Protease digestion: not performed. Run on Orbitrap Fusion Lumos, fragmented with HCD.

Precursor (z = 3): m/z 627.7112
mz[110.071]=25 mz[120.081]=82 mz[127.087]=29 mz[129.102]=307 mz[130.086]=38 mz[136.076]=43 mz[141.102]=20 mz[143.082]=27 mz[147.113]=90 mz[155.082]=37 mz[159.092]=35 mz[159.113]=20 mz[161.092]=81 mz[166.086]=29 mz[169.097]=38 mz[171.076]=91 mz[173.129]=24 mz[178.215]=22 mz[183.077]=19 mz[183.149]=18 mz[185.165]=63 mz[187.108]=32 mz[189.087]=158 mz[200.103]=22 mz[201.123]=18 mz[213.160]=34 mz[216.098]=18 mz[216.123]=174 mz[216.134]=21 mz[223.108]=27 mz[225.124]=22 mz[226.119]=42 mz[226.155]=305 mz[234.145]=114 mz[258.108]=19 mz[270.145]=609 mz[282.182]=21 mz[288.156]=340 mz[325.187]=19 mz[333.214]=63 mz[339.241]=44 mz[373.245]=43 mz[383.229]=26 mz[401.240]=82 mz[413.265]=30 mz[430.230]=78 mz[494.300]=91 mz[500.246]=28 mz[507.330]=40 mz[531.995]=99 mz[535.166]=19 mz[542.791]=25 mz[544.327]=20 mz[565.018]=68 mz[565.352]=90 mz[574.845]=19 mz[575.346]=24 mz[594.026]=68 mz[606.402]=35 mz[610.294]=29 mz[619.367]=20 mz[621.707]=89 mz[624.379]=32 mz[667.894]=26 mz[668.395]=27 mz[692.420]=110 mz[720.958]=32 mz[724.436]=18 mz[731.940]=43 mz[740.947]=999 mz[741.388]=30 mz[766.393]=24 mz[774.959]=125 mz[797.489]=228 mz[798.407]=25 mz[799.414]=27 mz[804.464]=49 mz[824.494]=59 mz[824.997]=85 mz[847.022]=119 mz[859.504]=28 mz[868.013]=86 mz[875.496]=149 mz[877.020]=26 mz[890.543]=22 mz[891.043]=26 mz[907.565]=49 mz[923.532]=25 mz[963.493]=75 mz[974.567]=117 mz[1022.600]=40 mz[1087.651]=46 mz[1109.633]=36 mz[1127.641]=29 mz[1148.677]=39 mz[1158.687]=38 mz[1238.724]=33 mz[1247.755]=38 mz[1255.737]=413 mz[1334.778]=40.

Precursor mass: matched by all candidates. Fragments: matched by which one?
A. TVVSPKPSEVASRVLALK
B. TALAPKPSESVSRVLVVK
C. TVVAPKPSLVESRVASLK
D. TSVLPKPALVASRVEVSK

The peptide is TSVLPKPALVASRVEVSK (D). b and y ions matched in the spectrum: 4 for A, 4 for B, 4 for C and 22 for D.

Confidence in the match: confident
Peak identities: 147.113 is y1 +K; 234.145 is y2 +S; 333.214 is y3 +V; 804.464 is y7; 875.496 is y8 +A; 974.567 is y9 +V; 1087.651 is y10 +L; 544.327 is y10(2+); 1158.687 is y11 +A; 1255.737 is y12 +P; 692.420 is y13(2+) +K; 740.947 is y14(2+) +P; 797.489 is y15(2+) +L; 531.995 is y15(3+); 847.022 is y16(2+) +V; 565.018 is y16(3+); 890.543 is y17(2+) +S; 594.026 is y17(3+); 189.087 is b2 +TS; 288.156 is b3 +V; 401.240 is b4 +L; 907.565 is b9; 774.959 is b15(2+); 824.494 is b16(2+) +V; 868.013 is b17(2+) +S; 129.102 is y1-H2O; 130.086 is y1-NH3; 216.134 is y2-H2O; 619.367 is y12-H2O(2+); 731.940 is y14-H2O(2+); 171.076 is b2-H2O; 270.145 is b3-H2O; 383.229 is b4-H2O; 859.504 is b17-NH3(2+); 161.092 is a2; 373.245 is a4; 621.707 is precursor-H2O(3+); 141.102 is internal PA-CO; 159.113 is internal SV-CO; 169.097 is internal PA; 185.165 is internal VL-CO; 187.108 is internal SV; 213.160 is internal VL; 226.155 is internal PK; 282.182 is internal PAL; 339.241 is internal LPK; 507.330 is internal PKPAL; 606.402 is internal PKPALV; 565.352 is y16(3+) 13C; 824.997 is b16(2+) 13C; 891.043 is y17(2+) 13C